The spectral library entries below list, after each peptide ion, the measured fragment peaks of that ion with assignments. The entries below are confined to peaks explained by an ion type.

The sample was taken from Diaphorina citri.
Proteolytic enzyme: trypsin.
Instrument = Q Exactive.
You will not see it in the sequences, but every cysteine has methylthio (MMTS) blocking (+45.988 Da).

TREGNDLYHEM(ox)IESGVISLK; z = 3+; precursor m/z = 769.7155
(201.124,15) internal IS
(260.196,30) y2
(347.230,56) y3
(460.313,20) y4
(543.752,37) b9^2+
(608.278,60) b10^2+
(673.293,66) b6
(679.851,29) y12^2+
(681.788,56) b11^2+
(703.440,25) y7
(748.383,100) prec-CH4SO^3+
(763.711,13) prec-H2O^3+
(786.380,29) b7
(802.852,22) b13^2+
(817.924,18) y14^2+
(832.482,16) y8
(865.876,37) b15-H2O^2+
(874.889,47) b15^2+
(921.443,24) a8
(924.418,40) b16^2+
(949.438,100) b8
(980.956,16) b17^2+
(1015.472,27) b18-H2O^2+
(1028.594,15) y10-CH4SO
(1092.612,17) y10
(1157.637,27) y11-CH4SO
Confidence: 0.99